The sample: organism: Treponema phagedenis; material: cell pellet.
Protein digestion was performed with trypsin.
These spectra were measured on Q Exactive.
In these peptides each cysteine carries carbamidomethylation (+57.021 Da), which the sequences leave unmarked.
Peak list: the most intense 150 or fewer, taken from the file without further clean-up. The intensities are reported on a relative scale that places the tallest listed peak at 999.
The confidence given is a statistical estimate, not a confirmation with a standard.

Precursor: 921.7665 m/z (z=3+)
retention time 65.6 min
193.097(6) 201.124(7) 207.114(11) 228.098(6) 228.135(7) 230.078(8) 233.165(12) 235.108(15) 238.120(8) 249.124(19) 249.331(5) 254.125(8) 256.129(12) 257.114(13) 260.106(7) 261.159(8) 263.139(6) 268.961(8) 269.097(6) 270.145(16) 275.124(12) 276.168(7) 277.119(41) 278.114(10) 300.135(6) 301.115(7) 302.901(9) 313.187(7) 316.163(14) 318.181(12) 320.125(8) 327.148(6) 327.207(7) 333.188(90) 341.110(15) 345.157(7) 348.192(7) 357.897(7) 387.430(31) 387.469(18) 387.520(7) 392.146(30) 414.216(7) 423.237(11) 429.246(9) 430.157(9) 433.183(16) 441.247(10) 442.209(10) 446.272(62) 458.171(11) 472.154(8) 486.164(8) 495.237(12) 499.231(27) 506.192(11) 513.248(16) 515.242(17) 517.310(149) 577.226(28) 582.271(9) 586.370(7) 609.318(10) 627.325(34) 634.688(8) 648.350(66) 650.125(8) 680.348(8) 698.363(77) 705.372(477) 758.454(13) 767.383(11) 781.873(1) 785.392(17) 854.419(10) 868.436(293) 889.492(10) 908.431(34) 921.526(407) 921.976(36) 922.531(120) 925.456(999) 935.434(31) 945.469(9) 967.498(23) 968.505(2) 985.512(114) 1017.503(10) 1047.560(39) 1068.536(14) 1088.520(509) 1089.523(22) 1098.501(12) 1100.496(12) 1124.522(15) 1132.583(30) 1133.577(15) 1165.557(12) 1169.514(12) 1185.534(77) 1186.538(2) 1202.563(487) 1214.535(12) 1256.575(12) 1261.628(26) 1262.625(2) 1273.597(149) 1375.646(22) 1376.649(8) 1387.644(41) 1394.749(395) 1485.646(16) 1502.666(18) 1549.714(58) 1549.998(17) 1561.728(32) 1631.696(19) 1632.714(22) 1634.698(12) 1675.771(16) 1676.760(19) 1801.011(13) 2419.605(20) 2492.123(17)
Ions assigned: 201.124 is internal SL, 230.078 is internal DN, 233.165 is internal LF-CO, 238.120 is internal GPT-H2O, 249.124 is internal FE-CO, 256.129 is internal GPT, 260.106 is internal GMA, 261.159 is internal LF, 276.168 is y2, 277.119 is internal FE, 278.114 is internal NY, 301.115 is internal DNA, 316.163 is y3-NH3, 327.148 is internal WAS-H2O, 333.188 is y3, 345.157 is internal WAS, 348.192 is internal SLF, 392.146 is internal FED, 423.237 is b5-H2O, 429.246 is y4-NH3, 430.157 is internal EDNA, 441.247 is b5, 442.209 is internal GPTW, 446.272 is y4, 506.192 is internal FEDN, 517.310 is y5, 609.318 is b6-H2O, 627.325 is b6, 648.350 is y6, 680.348 is b7-H2O, 698.363 is b7, 705.372 is y7, 767.383 is b8-H2O, 785.392 is b8, 854.419 is b9-H2O, 868.436 is y8, 908.431 is y9-NH3, 925.456 is y9, 967.498 is b10-H2O, 968.505 is b10-H2O iso1, 985.512 is b10, 1088.520 is y10, 1089.523 is y10 iso1, 1132.583 is b11, 1133.577 is b11 iso1, 1185.534 is y11-NH3, 1186.538 is y11-NH3 iso1, 1202.563 is y11, 1256.575 is y12-NH3, 1261.628 is b12, 1262.625 is b12 iso1, 1273.597 is y12, 1387.644 is y13, 1485.646 is y14-NH3, 1502.666 is y14, 1561.728 is b15, 1675.771 is b16, 1676.760 is b16 iso1
Peptide: GKGPTWASSLFEDNANYGYGMALGTR
ID confidence: confident
Next best: -
Modifications: none | Molecular formula: C122H179N33O39S | Theoretical neutral mass: 2762.2759 Da | Precursor error: +0.7 ppm | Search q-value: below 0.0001 | Protein match: Pyruvate:ferredoxin (Flavodoxin) oxidoreductase (nifJ, A0AAE6IUL6) | Location: 859-884 | Residues the ladder does not order: G1-T5, S9-L10, T25-R26